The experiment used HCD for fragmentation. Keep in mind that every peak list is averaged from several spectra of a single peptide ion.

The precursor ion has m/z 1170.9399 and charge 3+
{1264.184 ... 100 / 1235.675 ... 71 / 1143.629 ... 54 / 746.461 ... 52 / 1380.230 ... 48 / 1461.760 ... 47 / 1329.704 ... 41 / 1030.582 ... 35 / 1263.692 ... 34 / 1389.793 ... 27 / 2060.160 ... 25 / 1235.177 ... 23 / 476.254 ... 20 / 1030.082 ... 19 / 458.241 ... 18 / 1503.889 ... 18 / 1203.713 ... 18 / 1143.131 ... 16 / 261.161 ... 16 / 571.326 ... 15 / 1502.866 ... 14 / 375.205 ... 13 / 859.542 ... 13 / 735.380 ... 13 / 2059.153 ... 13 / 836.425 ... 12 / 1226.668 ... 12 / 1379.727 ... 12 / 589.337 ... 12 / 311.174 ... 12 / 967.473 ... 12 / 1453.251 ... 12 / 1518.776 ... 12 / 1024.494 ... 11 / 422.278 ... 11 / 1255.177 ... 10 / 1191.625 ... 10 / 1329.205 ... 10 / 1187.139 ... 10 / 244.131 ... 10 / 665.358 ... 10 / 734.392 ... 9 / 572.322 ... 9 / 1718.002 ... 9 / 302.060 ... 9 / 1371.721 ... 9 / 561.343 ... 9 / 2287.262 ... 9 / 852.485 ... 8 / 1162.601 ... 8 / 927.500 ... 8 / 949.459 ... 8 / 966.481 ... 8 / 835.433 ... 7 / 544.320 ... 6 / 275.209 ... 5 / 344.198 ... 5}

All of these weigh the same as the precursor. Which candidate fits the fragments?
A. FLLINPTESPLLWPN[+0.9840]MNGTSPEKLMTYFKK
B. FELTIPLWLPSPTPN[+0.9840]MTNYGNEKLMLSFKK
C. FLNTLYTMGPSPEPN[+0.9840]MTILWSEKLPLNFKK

C (FLNTLYTMGPSPEPN[+0.9840]MTILWSEKLPLNFKK). b and y ions matched in the spectrum: 4 for A, 3 for B and 20 for C.

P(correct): 0.99
Peak annotations:
b2: 261.161
y2: 275.209
b3: 375.205
y3: 422.278
b4-H2O: 458.241
b4: 476.254
a5: 561.343
b5-H2O: 571.326
b5-NH3: 572.322
b5: 589.337
b6-H2O: 734.392
b6-NH3: 735.380
y6: 746.461
b7-H2O: 835.433
b7-NH3: 836.425
y7: 859.542
b8-H2O: 966.481
b8-NH3: 967.473
b9-NH3: 1024.494
y17^2+: 1030.582
y19^2+: 1143.629
y20^2+: 1187.139
y10: 1203.713
y21-H2O^2+: 1226.668
y21^2+: 1235.675
y22-H2O^2+: 1255.177
y22^2+: 1264.184
y23^2+: 1329.704
y24-NH3^2+: 1371.721
y24^2+: 1380.230
y11: 1389.793
y25-NH3^2+: 1453.251
y25^2+: 1461.760
y12: 1502.866
y12 isotope: 1503.889
y17: 2060.160